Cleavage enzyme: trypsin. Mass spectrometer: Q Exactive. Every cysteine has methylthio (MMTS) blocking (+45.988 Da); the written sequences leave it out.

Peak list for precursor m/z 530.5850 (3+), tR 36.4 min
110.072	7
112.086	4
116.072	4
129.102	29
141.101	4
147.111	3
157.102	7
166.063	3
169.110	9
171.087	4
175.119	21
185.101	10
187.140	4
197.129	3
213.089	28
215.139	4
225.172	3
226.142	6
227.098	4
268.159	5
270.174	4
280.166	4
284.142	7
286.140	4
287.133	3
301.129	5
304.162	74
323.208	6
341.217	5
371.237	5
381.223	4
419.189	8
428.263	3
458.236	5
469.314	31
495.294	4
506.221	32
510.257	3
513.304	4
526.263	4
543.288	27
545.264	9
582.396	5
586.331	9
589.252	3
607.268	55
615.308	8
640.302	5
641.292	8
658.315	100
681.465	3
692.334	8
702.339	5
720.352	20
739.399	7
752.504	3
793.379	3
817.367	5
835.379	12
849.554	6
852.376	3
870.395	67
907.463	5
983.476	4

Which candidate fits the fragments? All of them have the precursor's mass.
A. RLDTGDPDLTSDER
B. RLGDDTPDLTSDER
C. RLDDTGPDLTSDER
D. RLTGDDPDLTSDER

D
The b and y ion matches total 11 for A, 10 for B, 10 for C and 13 for D.

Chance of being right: 99%
Assignments: [(112.086, "R-NH3 immonium"), (175.119, "y1"), (197.129, "internal-LT-H2O"), (215.139, "internal-LT"), (287.133, "y2-NH3"), (304.162, "y2"), (371.237, "b3"), (419.189, "y3"), (428.263, "b4"), (506.221, "y4"), (526.263, "b5-NH3"), (543.288, "b5"), (589.252, "y5-H2O"), (607.268, "y5"), (640.302, "b6-H2O"), (641.292, "b6-NH3"), (658.315, "b6"), (702.339, "y6-H2O"), (720.352, "y6"), (817.367, "y7-H2O"), (835.379, "y7"), (852.376, "b8-H2O"), (870.395, "b8"), (983.476, "b9")]
Probable second peptide in the scan: KTPVSPEPAVIPPKK (3+, m/z 529.99): y4 469.314, b5 513.304, y5 582.396, y6 681.465, b7 739.399, y7 752.504, y8 849.554